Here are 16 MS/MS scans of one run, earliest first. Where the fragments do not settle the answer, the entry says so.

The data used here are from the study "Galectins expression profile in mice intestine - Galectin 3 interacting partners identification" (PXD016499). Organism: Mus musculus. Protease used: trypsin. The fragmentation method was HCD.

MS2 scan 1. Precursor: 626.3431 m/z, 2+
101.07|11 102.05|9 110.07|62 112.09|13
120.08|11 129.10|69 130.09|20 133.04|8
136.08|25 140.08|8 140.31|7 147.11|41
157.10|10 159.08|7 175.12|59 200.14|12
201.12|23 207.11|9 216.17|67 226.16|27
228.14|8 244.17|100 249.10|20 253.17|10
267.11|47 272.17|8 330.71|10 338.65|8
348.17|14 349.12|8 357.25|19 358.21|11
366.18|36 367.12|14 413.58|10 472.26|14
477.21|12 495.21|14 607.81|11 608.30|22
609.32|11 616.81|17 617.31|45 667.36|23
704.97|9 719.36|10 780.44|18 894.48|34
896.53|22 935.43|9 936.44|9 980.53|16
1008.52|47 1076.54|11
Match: (+26)-IRQNEINNPK
Estimated confidence: less likely
Matched peaks:
* 101.07 = immonium Q
* 102.05 = immonium E
* 112.09 = immonium R-17
* 129.10 = y1-18
* 130.09 = y1-17
* 147.11 = y1
* 226.16 = y2-18
* 244.17 = y2
* 358.21 = y3
* 472.26 = y4
* 667.36 = b5
* 780.44 = b6
* 894.48 = b7
* 980.53 = a8
* 1008.52 = b8

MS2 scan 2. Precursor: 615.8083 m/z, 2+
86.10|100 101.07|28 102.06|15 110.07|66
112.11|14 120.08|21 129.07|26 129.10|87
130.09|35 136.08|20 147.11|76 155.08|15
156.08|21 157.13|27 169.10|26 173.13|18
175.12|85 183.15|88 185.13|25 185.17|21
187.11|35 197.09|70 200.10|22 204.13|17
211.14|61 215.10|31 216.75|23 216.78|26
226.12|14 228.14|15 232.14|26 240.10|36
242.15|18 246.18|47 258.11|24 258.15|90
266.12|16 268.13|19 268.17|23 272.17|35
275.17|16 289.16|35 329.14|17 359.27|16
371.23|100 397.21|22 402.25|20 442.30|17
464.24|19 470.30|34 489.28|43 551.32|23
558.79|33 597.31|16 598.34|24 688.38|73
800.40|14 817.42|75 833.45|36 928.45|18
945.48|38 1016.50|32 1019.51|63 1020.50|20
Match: (ac)-ATAQEAQSLGGR
Estimated confidence: highly likely
Theoretical neutral mass: 1229.6000 Da
Error: +1.6 ppm
Share of listed intensity explained: 40%
Bond coverage: 9 of 11
Species: Mus musculus
Stretches of unproven order: A1-T2, A6-Q7
Matched peaks:
* 86.10 = immonium L/I
* 101.07 = immonium Q
* 102.06 = immonium E
* 175.12 = y1
* 187.11 = a2
* 197.09 = b2-18
* 215.10 = b2
* 228.14 = internal LGG
* 232.14 = y2
* 258.15 = a3
* 268.13 = b3-18
* 289.16 = y3
* 329.14 = internal AQE
* 402.25 = y4
* 464.24 = y9-18(2+)
* 489.28 = y5
* 688.38 = y7
* 800.40 = y8-17
* 817.42 = y8
* 928.45 = y9-17
* 945.48 = y9
* 1016.50 = y10

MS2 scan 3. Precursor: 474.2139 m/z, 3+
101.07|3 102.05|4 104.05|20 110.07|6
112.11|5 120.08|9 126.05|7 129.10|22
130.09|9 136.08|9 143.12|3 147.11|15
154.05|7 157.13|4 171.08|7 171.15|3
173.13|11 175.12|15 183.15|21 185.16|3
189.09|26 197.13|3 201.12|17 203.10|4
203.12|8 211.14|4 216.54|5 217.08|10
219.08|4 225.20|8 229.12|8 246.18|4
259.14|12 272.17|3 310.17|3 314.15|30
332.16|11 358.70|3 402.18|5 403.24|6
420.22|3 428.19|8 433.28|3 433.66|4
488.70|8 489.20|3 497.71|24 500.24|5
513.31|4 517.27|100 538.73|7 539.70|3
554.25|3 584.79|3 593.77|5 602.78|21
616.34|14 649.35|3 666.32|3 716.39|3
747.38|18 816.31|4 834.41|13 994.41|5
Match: SEPIPESNEGPVK plus a calcium ion in place of two protons (+37.947 Da), site not determined
Estimated confidence: about even
Matched peaks:
* 102.05 = immonium E
* 129.10 = y1-18
* 130.09 = y1-17
* 147.11 = y1
* 189.09 = a2
* 217.08 = b2
* 246.18 = y2
* 488.70 = y9-18(2+)
* 489.20 = y9-17(2+)
* 497.71 = y9(2+)
* 554.25 = y10(2+)
* 593.77 = y11-18(2+)
* 602.78 = y11(2+)
* 994.41 = y9

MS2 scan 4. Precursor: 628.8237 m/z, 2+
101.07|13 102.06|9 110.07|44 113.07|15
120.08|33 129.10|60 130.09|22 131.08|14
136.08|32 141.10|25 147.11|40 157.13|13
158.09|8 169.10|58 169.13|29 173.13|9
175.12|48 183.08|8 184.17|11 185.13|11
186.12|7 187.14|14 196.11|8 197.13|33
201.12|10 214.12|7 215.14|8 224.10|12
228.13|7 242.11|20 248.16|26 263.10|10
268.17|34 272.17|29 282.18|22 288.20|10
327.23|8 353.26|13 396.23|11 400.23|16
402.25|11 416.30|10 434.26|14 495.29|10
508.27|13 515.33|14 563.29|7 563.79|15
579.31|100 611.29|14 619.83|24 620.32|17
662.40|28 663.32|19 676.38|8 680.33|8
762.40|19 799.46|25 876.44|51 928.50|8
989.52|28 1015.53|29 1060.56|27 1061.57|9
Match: (ac)-AQSEHFINLR
Estimated confidence: highly likely
Theoretical neutral mass: 1255.6309 Da
Error: +1.5 ppm
Share of listed intensity explained: 30%
Bond coverage: 8 of 9
Species: Mus musculus
Stretches of unproven order: A1-Q2
Matched peaks:
* 101.07 = immonium Q
* 102.06 = immonium E
* 110.07 = immonium H
* 120.08 = immonium F
* 158.09 = y1-17
* 175.12 = y1
* 214.12 = a2
* 224.10 = b2-18
* 242.11 = b2
* 288.20 = y2
* 400.23 = y6(2+)
* 402.25 = y3
* 508.27 = y8(2+)
* 515.33 = y4
* 563.29 = y9-18(2+)
* 563.79 = y9-17(2+)
* 619.83 = prec-18(2+)
* 662.40 = y5
* 799.46 = y6
* 928.50 = y7
* 1015.53 = y8

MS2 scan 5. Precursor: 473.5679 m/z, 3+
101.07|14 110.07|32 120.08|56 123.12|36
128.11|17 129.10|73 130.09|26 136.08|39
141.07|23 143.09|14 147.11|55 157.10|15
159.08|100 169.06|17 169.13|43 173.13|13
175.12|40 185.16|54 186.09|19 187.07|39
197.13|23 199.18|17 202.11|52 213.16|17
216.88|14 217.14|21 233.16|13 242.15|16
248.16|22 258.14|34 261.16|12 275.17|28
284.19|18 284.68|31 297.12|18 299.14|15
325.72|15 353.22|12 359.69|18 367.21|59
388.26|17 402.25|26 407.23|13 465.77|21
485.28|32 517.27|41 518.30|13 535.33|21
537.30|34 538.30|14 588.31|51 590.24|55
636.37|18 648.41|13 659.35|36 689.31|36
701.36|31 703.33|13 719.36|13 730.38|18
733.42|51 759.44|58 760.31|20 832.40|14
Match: (ac)-RMMEVAAADVQR
Estimated confidence: more likely than not
Matched peaks:
* 101.07 = immonium Q
* 175.12 = y1
* 402.25 = y3
* 517.27 = y4
* 588.31 = y5
* 590.24 = b4
* 659.35 = y6
* 689.31 = b5
* 730.38 = y7

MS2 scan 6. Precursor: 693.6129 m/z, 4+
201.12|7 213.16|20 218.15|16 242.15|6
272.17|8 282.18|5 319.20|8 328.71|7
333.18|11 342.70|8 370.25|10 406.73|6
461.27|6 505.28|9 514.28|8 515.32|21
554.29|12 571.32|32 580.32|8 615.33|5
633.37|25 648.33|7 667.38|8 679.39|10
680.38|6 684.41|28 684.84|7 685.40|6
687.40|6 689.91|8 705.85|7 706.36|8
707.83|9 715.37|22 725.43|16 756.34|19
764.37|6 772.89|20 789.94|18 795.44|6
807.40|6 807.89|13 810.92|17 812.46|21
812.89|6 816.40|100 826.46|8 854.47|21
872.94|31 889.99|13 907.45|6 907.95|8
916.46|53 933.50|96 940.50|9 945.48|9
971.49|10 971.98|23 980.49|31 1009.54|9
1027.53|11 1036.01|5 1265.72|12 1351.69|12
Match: M(ox)GDSASKVISAEEALPGRTEPIPVTAK selected as M+1
Estimated confidence: highly likely
Theoretical neutral mass: 2769.4219 Da
Share of listed intensity explained: 27%
Bond coverage: 10 of 26
Species: Mus musculus
Stretches of unproven order: M1-I9, P16-I22, P23-V24, A26-K27
Matched peaks:
* 201.12 = y2-17
* 218.15 = y2
* 282.18 = internal ALP
* 319.20 = y3
* 515.32 = y5
* 633.37 = y12(2+)
* 689.91 = y13(2+)
* 725.43 = y14(2+)
* 789.94 = y15(2+)
* 854.47 = y16(2+)
* 889.99 = y17(2+)
* 933.50 = y18(2+)
* 1265.72 = y12

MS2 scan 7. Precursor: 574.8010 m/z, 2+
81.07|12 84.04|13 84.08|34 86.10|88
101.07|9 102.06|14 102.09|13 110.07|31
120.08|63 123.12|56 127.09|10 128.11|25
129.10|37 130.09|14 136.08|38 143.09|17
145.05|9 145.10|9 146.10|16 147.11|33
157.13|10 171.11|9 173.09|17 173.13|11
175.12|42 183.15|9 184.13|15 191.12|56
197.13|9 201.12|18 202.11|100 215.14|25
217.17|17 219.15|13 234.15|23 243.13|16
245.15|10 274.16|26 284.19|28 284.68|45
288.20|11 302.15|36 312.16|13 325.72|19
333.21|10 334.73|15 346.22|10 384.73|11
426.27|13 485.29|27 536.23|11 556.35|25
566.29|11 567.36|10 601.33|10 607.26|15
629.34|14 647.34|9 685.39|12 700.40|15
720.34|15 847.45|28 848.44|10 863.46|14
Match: (+26)-FQSLNAEVSK
Estimated confidence: more likely than not
Matched peaks:
* 84.04 = immonium E-18
* 84.08 = immonium K-17
* 86.10 = immonium L/I
* 101.07 = immonium Q
* 102.06 = immonium E
* 120.08 = immonium F
* 129.10 = y1-18
* 130.09 = y1-17
* 146.10 = a1
* 147.11 = y1
* 234.15 = y2
* 274.16 = a2
* 302.15 = b2
* 333.21 = y3
* 566.29 = prec-17(2+)
* 647.34 = y6
* 847.45 = y8

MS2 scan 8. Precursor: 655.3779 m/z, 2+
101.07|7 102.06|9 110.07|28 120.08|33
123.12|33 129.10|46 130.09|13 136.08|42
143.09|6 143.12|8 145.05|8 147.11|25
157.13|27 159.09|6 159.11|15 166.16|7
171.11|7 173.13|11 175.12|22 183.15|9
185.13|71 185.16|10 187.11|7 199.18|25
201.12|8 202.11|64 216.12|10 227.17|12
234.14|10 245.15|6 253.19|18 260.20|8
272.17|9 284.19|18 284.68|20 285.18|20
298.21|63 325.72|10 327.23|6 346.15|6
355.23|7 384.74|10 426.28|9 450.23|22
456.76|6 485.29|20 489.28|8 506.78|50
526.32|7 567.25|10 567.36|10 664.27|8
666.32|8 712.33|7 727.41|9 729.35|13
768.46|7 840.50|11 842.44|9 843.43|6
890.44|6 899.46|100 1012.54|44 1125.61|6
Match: LAILGIH(ox)NEVSK
Estimated confidence: more likely than not
Matched peaks:
* 102.06 = immonium E
* 110.07 = immonium H
* 129.10 = y1-18
* 130.09 = y1-17
* 143.12 = internal LG-28
* 147.11 = y1
* 157.13 = a2
* 159.11 = internal VS-28
* 171.11 = internal LG
* 185.13 = b2
* 187.11 = internal VS
* 199.18 = internal IL-28
* 227.17 = internal IL
* 234.14 = y2
* 298.21 = b3
* 355.23 = internal AILG
* 450.23 = y8(2+)
* 506.78 = y9(2+)
* 712.33 = y6-17
* 729.35 = y6
* 842.44 = y7
* 899.46 = y8
* 1012.54 = y9

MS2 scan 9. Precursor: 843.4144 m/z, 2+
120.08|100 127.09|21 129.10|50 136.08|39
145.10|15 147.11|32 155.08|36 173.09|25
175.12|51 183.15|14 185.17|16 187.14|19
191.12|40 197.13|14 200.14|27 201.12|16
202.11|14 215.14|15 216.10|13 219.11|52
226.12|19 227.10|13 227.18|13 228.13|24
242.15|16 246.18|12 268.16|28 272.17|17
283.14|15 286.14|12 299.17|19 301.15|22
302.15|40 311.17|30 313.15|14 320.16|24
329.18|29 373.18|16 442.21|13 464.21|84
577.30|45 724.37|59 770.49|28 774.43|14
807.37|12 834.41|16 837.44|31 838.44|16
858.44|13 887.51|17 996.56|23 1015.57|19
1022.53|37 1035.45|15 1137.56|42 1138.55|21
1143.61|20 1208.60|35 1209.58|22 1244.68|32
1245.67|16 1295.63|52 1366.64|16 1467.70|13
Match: FATASADGQIFIYD(-h2o)GK
Estimated confidence: highly likely
Theoretical neutral mass: 1684.8097 Da
Error: +2.7 ppm
Share of listed intensity explained: 58%
Bond coverage: 12 of 15
Species: Mus musculus
Stretches of unproven order: F1-A2, G8-Q9, D14-G15
Matched peaks:
* 120.08 = immonium F
* 129.10 = y1-18
* 136.08 = immonium Y
* 145.10 = internal AT-28
* 147.11 = y1
* 155.08 = internal AT-18
* 173.09 = internal AT
* 191.12 = a2
* 219.11 = b2
* 242.15 = internal QI
* 283.14 = y3-18
* 299.17 = internal GQI
* 301.15 = y3
* 302.15 = b3-18
* 320.16 = b3
* 373.18 = b4-18
* 464.21 = y4
* 577.30 = y5
* 724.37 = y6
* 834.41 = prec-18(2+)
* 837.44 = y7
* 1022.53 = y9
* 1137.56 = y10
* 1208.60 = y11
* 1295.63 = y12
* 1366.64 = y13
* 1467.70 = y14

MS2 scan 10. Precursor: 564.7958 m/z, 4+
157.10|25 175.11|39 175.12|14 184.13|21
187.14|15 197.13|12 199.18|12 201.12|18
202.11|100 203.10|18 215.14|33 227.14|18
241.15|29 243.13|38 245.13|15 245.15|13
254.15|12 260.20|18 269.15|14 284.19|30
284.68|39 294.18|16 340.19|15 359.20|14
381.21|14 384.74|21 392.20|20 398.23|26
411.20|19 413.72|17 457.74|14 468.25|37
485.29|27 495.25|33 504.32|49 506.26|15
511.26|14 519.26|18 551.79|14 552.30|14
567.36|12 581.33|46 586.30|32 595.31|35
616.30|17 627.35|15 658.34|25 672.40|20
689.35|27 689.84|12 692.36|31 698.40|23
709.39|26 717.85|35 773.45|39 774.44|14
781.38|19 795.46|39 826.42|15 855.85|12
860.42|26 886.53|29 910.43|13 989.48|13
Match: (+26)-LGHNQLHYLSMGGLQISSFK
Estimated confidence: about even
Matched peaks:
* 197.13 = b2
* 294.18 = y2
* 381.21 = y3
* 413.72 = b7(2+)
* 468.25 = y4
* 495.25 = b8(2+)
* 551.79 = b9(2+)
* 581.33 = y5
* 586.30 = b10-18(2+)
* 595.31 = b10(2+)
* 692.36 = y6-17
* 709.39 = y6
* 717.85 = b13(2+)
* 826.42 = b7
* 989.48 = b8

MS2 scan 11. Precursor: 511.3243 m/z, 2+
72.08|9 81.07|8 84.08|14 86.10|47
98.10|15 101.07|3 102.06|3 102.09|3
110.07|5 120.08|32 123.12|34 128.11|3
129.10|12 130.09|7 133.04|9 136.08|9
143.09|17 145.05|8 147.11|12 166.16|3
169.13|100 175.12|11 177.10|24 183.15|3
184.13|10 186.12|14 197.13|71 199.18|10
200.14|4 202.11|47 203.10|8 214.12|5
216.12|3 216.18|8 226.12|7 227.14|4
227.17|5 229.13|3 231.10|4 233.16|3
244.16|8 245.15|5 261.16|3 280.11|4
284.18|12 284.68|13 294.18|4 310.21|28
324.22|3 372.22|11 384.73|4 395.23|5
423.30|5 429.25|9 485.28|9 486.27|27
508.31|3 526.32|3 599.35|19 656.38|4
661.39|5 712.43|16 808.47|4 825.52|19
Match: (+26)-AVILIGGPQK
Estimated confidence: highly likely
Theoretical neutral mass: 1020.6332 Da
Error: +0.9 ppm
Share of listed intensity explained: 53%
Bond coverage: 7 of 9
Species: Mus musculus
Stretches of unproven order: A1-V2, P8-Q9
Matched peaks:
* 72.08 = immonium V
* 84.08 = immonium K-17
* 86.10 = immonium L/I
* 101.07 = immonium Q
* 129.10 = y1-18
* 130.09 = y1-17
* 147.11 = y1
* 169.13 = a2
* 197.13 = b2
* 199.18 = internal IL-28
* 226.12 = internal PQ
* 227.17 = internal IL
* 310.21 = b3
* 372.22 = y3
* 423.30 = b4
* 429.25 = y4
* 486.27 = y5
* 599.35 = y6
* 712.43 = y7
* 825.52 = y8

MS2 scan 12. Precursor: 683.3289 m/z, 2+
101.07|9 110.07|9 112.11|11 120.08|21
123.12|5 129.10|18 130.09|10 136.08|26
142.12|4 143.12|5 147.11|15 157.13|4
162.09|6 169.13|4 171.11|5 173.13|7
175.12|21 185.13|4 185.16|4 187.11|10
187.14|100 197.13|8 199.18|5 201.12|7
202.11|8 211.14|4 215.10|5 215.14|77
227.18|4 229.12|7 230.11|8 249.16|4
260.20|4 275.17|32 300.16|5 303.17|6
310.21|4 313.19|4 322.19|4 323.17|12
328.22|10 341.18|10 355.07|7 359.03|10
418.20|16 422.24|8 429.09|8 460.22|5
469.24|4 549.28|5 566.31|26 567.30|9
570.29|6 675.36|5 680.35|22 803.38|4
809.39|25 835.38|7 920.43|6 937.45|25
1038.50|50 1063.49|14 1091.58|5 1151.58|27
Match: (+26)-YLDLHDC(cam)YLK
Estimated confidence: more likely than not
Matched peaks:
* 110.07 = immonium H
* 129.10 = y1-18
* 130.09 = y1-17
* 136.08 = immonium Y
* 147.11 = y1
* 162.09 = a1
* 260.20 = y2
* 275.17 = a2
* 303.17 = b2
* 418.20 = b3
* 835.38 = y6
* 1063.49 = y8

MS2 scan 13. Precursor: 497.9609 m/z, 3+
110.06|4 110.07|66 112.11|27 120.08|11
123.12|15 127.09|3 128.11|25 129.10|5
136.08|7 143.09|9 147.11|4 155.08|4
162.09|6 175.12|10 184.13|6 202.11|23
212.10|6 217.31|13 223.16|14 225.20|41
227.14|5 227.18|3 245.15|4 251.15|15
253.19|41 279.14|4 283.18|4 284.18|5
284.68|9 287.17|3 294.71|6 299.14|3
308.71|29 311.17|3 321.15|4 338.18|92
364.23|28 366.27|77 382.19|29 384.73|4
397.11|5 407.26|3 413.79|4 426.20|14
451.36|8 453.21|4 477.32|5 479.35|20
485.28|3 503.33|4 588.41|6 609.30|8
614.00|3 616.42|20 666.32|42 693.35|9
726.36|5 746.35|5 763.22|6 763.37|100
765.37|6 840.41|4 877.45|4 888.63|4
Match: (+26)-LLLIHLPGGVDYR
Estimated confidence: highly likely
Theoretical neutral mass: 1490.8609 Da
Error: -0.0 ppm
Share of listed intensity explained: 75%
Bond coverage: 10 of 12
Species: Mus musculus
Stretches of unproven order: L1-L2, G9-V10
Matched peaks:
* 110.07 = immonium H
* 112.11 = a1
* 127.09 = internal PG-28
* 136.08 = immonium Y
* 155.08 = internal PG
* 175.12 = y1
* 212.10 = internal PGG
* 223.16 = internal IH-28
* 225.20 = a2
* 227.18 = internal LL
* 251.15 = internal IH
* 253.19 = b2
* 308.71 = b5(2+)
* 311.17 = internal PGGV
* 321.15 = y2-17
* 338.18 = y2
* 364.23 = internal LIH
* 366.27 = b3
* 382.19 = y7(2+)
* 426.20 = internal PGGVD
* 453.21 = y3
* 477.32 = internal LLIH
* 479.35 = b4
* 609.30 = y5
* 616.42 = b5
* 666.32 = y6
* 746.35 = y7-17
* 763.37 = y7

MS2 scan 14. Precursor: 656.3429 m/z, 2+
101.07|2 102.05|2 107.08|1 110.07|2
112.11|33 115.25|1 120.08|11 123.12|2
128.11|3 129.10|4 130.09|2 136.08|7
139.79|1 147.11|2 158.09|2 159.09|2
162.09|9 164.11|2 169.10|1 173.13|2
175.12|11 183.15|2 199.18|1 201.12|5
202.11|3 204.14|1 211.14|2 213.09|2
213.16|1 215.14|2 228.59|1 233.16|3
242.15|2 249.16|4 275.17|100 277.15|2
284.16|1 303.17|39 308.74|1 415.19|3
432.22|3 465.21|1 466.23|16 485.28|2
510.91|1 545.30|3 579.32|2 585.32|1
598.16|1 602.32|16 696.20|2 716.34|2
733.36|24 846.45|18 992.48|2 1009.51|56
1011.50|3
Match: (+26)-YIYIMGIQER
Estimated confidence: highly likely
Theoretical neutral mass: 1310.6693 Da
Error: +1.5 ppm
Share of listed intensity explained: 76%
Bond coverage: 7 of 9
Species: Mus musculus
Stretches of unproven order: Y1-I2, Q8-E9
Matched peaks:
* 101.07 = immonium Q
* 102.05 = immonium E
* 136.08 = immonium Y
* 158.09 = y1-17
* 162.09 = a1
* 175.12 = y1
* 242.15 = internal IQ
* 249.16 = internal IY-28
* 275.17 = a2
* 277.15 = internal IY
* 303.17 = b2
* 415.19 = y3-17
* 432.22 = y3
* 465.21 = internal YIMG
* 466.23 = b3
* 545.30 = y4
* 579.32 = b4
* 602.32 = y5
* 716.34 = y6-17
* 733.36 = y6
* 846.45 = y7
* 992.48 = y8-17
* 1009.51 = y8

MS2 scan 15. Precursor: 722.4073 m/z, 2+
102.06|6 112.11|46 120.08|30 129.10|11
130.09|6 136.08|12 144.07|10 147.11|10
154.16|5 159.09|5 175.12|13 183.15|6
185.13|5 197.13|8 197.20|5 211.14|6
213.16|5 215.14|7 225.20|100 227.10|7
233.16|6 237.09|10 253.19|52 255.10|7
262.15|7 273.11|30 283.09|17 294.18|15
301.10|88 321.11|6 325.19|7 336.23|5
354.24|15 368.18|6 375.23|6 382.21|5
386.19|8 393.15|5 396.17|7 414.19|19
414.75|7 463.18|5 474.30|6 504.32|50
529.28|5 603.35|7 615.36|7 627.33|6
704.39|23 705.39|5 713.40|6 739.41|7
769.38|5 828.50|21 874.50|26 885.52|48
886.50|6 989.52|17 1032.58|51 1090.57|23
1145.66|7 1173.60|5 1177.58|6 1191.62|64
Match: (+26)-ILTTDGLTEVISR
Estimated confidence: more likely than not
Matched peaks:
* 102.06 = immonium E
* 112.11 = a1
* 175.12 = y1
* 197.13 = internal LT-18
* 213.16 = internal VI
* 215.14 = internal LT
* 225.20 = a2
* 253.19 = b2
* 262.15 = y2
* 336.23 = b3-18
* 354.24 = b3
* 375.23 = y3
* 474.30 = y4
* 603.35 = y5
* 627.33 = b6
* 704.39 = y6
* 713.40 = prec-18(2+)
* 874.50 = y8
* 989.52 = y9
* 1090.57 = y10
* 1173.60 = y11-18
* 1191.62 = y11

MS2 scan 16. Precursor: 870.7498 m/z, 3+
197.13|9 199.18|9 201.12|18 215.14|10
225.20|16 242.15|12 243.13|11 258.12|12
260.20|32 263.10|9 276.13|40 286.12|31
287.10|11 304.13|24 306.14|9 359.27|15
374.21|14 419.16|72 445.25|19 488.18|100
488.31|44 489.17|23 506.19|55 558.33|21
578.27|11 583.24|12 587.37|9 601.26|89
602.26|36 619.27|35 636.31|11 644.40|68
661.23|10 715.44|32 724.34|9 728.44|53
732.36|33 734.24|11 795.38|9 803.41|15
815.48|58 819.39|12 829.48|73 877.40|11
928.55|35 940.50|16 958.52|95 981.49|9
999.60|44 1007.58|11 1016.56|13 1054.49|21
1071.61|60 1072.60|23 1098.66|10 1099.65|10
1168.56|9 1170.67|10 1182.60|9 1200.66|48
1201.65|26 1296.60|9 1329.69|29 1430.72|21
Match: (ac)-NFDSLISSNC(cam)TEELENAGVEVLK
Estimated confidence: highly likely
Theoretical neutral mass: 2609.2167 Da
Error: +4.2 ppm
Share of listed intensity explained: 66%
Bond coverage: 18 of 22
Species: Mus musculus
Stretches of unproven order: N1-F2, S8-C10, L22-K23
Matched peaks:
* 201.12 = internal SL
* 215.14 = internal EL-28
* 243.13 = internal EL
* 260.20 = y2
* 263.10 = internal FD
* 276.13 = a2
* 286.12 = b2-18
* 287.10 = b2-17
* 304.13 = b2
* 359.27 = y3
* 419.16 = b3
* 488.18 = b4-18
* 488.31 = y4
* 506.19 = b4
* 587.37 = y5
* 601.26 = b5-18
* 602.26 = b5-17
* 619.27 = b5
* 644.40 = y6
* 715.44 = y7
* 732.36 = b6
* 819.39 = b7
* 829.48 = y8
* 940.50 = y9-18
* 958.52 = y9
* 1071.61 = y10
* 1200.66 = y11
* 1329.69 = y12
* 1430.72 = y13